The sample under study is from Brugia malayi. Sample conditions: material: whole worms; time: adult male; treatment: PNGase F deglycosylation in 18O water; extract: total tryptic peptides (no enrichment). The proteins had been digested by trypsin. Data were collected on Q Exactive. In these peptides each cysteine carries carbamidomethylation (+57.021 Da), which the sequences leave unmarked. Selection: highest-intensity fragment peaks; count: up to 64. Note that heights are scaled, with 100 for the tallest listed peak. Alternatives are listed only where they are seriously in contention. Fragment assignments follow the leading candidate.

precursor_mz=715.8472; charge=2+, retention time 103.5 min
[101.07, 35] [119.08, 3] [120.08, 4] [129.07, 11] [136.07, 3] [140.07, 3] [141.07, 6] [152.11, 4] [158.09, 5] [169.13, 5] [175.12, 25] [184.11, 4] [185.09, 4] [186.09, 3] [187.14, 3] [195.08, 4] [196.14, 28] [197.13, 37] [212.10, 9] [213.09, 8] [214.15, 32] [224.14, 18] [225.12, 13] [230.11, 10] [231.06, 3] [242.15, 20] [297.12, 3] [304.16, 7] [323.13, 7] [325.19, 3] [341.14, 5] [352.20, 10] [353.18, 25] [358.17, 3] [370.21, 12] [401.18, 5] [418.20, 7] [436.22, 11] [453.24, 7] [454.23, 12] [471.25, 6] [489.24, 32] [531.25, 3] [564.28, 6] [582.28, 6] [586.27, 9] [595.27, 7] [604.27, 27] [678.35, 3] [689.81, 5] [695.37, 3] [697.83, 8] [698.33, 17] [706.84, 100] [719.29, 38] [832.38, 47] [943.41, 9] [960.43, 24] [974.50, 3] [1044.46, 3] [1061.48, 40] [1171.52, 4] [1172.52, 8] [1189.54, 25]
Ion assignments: 175.12 (y1 +R); 304.16 (y2 +E); 418.20 (y3 +N); 489.24 (y4 +A); 604.27 (y5 +D); 719.29 (y6 +D); 832.38 (y7 +L); 960.43 (y8 +Q); 1061.48 (y9 +T); 531.25 (y9^2); 1189.54 (y10 +Q); 595.27 (y10^2); 242.15 (b2 +QL); 370.21 (b3 +Q); 471.25 (b4 +T); 158.09 (y1-17); 401.18 (y3-17); 943.41 (y8-17); 1044.46 (y9-17); 1171.52 (y10-18); 1172.52 (y10-17); 224.14 (b2-18); 225.12 (b2-17); 352.20 (b3-18); 353.18 (b3-17); 453.24 (b4-18); 454.23 (b4-17); 582.28 (b5-17); 695.37 (b6-17); 101.07 (a1); 214.15 (a2); 706.84 (parent-18^2); 186.09 (internal AN); 212.10 (internal QT-18); 230.11 (internal QT); 231.06 (internal DD); 358.17 (internal QTQ)
Peptide matches:
1) QLQTQLDDANER: 99%
PTMs: none
Error: +0.1 ppm
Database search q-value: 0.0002
Protein: BMA-MYO-3 (Bma-myo-3, A0A1P6BIP7)
Protein positions: 1912-1923
Precursor neutral mass: 1429.680 Da
Order taken from the database: Q1-L2